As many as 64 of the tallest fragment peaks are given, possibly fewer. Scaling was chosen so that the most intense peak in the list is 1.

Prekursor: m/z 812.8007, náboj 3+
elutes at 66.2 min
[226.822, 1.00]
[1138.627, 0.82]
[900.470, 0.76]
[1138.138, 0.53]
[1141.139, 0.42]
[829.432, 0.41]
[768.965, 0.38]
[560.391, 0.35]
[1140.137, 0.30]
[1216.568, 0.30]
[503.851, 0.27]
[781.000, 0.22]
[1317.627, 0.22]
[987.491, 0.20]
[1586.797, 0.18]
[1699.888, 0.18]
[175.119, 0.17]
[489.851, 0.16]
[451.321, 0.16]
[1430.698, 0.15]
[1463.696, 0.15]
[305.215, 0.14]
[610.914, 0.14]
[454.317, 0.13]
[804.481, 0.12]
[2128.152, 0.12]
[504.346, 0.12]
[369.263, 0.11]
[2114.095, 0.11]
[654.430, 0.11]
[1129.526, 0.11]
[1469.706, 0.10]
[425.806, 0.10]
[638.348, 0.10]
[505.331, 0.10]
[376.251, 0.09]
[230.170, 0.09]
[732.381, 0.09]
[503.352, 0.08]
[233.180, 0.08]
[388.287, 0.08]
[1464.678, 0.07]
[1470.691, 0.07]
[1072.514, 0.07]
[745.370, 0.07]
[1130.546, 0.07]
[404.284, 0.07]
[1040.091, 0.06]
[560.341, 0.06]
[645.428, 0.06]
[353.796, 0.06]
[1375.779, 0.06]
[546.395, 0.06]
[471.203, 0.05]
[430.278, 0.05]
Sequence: (tmtpro)-K(tmtpro)IGVLTSGGDAPGMNAAIR
Match confidence: firm, 99%
Mods: a TMTpro tag on the N-terminus and a TMTpro tag on K1
Elemental formula: C93[13C]14H184N26[15N]4O31S
Monoisotopic mass: 2435.3816 Da
Bond coverage: 13 of 18
Labelled peaks: 175.12 y1; 305.22 cleaved tag; 369.26 b1^2; 425.81 b2^2; 430.28 y4; 454.32 b3^2; 471.20 PGMNA internal; 503.85 b4^2; 560.39 b5^2; 610.91 b6^2; 645.43 b7-18^2; 654.43 b7^2; 732.38 y7; 768.97 b10^2; 804.48 b11^2; 829.43 y8; 900.47 y9; 1072.51 y11; 1129.53 y12; 1216.57 y13; 1317.63 y14; 1430.70 y15; 1586.80 y17; 1699.89 y18

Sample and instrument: The proteins had been digested by trypsin. MS/MS acquired on Orbitrap Fusion Lumos.